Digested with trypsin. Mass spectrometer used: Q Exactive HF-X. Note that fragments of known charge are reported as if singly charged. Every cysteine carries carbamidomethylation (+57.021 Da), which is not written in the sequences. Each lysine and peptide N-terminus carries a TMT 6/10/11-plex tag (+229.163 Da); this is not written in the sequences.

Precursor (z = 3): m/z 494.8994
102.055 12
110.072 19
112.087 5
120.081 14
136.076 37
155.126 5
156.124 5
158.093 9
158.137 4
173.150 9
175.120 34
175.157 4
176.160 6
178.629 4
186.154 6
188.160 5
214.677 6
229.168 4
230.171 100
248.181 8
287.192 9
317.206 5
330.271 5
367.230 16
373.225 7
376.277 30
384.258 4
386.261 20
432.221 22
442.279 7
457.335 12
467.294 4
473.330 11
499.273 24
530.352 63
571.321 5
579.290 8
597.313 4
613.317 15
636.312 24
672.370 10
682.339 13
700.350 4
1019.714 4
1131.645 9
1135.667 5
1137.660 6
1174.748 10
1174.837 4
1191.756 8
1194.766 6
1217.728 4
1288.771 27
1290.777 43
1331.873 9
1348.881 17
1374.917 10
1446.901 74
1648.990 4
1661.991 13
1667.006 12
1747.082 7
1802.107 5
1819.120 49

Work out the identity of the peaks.
102.055 [imm E] | 112.087 [imm R-17] | 120.081 [imm F] | 158.093 [y1-17] | 175.120 [y1] | 230.171 [tag ion] | 287.192 [b1] | 432.221 [y4] | 499.273 [b3] | 579.290 [y5] | 613.317 [b4] | 636.312 [y6] | 682.339 [b5-18] | 700.350 [b5]

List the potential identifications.
GPDNSM[Oxidation]GFGAER (0.99)

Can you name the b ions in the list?
b1, b3, b4 and b5.